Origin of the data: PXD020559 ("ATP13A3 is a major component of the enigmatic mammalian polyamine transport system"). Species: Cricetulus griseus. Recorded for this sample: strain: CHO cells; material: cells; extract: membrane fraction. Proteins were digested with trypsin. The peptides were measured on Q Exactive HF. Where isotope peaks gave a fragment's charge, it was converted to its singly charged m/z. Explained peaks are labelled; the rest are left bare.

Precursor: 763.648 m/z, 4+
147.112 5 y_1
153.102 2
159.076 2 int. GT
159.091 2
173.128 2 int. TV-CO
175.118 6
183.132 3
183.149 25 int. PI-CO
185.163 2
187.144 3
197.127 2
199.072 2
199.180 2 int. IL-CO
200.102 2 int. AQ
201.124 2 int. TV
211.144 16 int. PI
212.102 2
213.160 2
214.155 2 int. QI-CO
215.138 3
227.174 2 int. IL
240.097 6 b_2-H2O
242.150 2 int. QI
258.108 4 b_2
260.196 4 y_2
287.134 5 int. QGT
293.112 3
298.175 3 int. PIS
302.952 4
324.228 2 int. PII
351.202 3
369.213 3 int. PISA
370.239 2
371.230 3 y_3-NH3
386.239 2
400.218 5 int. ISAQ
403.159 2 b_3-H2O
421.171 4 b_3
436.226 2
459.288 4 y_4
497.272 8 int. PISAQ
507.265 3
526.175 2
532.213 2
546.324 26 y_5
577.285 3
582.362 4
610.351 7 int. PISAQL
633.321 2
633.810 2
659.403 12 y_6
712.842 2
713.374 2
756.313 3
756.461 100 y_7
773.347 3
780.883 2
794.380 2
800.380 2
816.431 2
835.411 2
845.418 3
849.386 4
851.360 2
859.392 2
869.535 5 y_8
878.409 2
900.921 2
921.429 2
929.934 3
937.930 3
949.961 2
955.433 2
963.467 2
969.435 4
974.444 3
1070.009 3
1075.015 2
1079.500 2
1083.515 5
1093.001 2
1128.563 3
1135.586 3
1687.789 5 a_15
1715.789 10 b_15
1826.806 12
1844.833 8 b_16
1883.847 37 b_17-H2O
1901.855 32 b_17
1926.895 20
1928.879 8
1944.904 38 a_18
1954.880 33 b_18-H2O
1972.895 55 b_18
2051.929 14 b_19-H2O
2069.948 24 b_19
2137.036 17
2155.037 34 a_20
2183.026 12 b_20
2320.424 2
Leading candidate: EQYEQILAFVQGTVAEGAPIIPISAQLK plus a calcium ion in place of two protons (+37.947 Da), site not determined (confidence 0.90)
Measured neutral mass: 3050.563 Da